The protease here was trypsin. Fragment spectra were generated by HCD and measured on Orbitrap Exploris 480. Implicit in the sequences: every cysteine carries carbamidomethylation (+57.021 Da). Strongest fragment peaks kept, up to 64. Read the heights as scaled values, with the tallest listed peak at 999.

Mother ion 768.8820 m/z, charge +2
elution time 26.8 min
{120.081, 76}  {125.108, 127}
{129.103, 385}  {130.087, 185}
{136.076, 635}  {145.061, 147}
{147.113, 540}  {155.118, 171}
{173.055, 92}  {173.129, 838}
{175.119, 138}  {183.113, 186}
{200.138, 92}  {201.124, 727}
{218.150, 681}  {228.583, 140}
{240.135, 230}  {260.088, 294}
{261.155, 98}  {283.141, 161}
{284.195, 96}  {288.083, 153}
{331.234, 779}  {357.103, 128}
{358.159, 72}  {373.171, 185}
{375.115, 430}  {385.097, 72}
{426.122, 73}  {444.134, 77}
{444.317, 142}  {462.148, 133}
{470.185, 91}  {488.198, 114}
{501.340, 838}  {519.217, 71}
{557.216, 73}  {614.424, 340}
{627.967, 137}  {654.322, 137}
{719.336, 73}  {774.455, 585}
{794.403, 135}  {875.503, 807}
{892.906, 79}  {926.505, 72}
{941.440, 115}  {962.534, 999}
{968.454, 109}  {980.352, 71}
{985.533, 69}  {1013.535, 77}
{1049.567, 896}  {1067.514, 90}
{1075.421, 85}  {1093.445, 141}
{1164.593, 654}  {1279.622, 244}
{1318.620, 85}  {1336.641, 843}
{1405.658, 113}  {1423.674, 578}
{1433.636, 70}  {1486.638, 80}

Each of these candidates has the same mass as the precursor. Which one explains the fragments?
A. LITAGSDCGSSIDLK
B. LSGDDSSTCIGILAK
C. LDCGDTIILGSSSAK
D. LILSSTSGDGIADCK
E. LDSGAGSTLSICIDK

Candidate B, LSGDDSSTCIGILAK. Matches (b and y ions) = 2 for A, 18 for B, 4 for C, 2 for D and 4 for E.

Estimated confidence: 0.99
Fragment ions: 147.113 y1, 218.150 y2, 331.234 y3, 444.317 y4, 501.340 y5, 614.424 y6, 774.455 y7, 875.503 y8, 962.534 y9, 1049.567 y10, 1164.593 y11, 1279.622 y12, 1336.641 y13, 1423.674 y14, 201.124 b2, 373.171 b4, 488.198 b5, 1093.445 b11, 129.103 y1-18, 130.087 y1-17, 200.138 y2-18, 1405.658 y14-18, 183.113 b2-18, 240.135 b3-18, 470.185 b5-18, 557.216 b6-18, 173.129 a2, 145.061 internal SG, 173.055 internal GD, 260.088 internal SGD, 284.195 internal IGI, 288.083 internal GDD, 375.115 internal SGDD